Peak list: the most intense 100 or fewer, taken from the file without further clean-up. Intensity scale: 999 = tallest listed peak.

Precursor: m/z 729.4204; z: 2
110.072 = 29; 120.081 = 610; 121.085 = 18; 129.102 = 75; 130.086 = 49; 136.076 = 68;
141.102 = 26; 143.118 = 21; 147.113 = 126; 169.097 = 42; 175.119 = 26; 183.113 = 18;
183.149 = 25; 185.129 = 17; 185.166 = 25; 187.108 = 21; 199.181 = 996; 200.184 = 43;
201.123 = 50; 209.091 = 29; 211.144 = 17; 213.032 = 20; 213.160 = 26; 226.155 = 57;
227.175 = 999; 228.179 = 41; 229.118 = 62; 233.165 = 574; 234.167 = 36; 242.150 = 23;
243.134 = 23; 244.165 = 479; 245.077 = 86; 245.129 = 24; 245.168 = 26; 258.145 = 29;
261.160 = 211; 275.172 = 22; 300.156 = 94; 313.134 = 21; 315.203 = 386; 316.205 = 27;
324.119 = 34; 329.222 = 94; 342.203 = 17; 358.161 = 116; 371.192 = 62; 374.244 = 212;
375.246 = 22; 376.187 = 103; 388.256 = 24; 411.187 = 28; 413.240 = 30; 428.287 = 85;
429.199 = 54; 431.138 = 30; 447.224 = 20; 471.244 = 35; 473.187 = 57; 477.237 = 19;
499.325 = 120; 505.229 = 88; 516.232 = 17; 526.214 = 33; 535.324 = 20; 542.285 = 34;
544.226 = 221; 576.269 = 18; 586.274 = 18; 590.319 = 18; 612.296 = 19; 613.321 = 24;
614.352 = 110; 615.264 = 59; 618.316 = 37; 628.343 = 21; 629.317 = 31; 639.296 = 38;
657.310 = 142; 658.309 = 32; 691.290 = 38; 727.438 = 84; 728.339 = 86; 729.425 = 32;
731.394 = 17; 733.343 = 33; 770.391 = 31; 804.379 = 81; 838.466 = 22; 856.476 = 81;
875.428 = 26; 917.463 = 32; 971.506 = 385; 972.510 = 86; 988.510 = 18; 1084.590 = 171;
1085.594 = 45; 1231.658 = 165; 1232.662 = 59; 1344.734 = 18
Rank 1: ILFIDEIDAIAPK, probability 80%; alternatively IIFIDELDAIAPK, probability 20%
Leucine and isoleucine cannot be told apart here.
Measured neutral mass: 1456.826 Da
Fragment matches (best match): b2 = 227.175, a2 = 199.181, immonium F = 120.081, LF-CO internal = 233.165, y2 = 244.165, y3 = 315.203, y9 = 971.506, b3 = 374.244, LF internal = 261.160, y10 = 1084.590, y11 = 1231.658, y1 = 147.113, y5 = 499.325, IDE internal = 358.161, y6 = 614.352, FID internal = 376.187, IDA internal = 300.156, FIDE internal = 505.229, y9 13C = 972.510, DE internal = 245.077, y4 = 428.287, y7 = 727.438, y8 = 856.476, y1-H2O = 129.102, DAIA internal = 371.192, ID internal = 229.118, y11 13C = 1232.662, y2-H2O = 226.155, DEID internal = 473.187, EIDA internal = 429.199, ID-CO internal = 201.123, y1-NH3 = 130.086, y10 13C = 1085.594, a2 13C = 200.184, AP internal = 169.097, b2 13C = 228.179, LF-CO internal 13C = 234.167, IDEI internal = 471.244, IDAI internal = 413.240, y3 13C = 316.205, y2 13C = 245.168, AP-CO internal = 141.102, EI internal = 243.134, y8-H2O = 838.466, b3 13C = 375.246, immonium F 13C = 121.085, y12 = 1344.734, AI internal = 185.129, b6 = 731.394

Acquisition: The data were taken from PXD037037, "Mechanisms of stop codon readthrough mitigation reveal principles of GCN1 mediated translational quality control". Organisms in this study: Caenorhabditis elegans and Homo sapiens. Protease: trypsin. The measurements used Q Exactive HF as the mass spectrometer and HCD for fragmentation.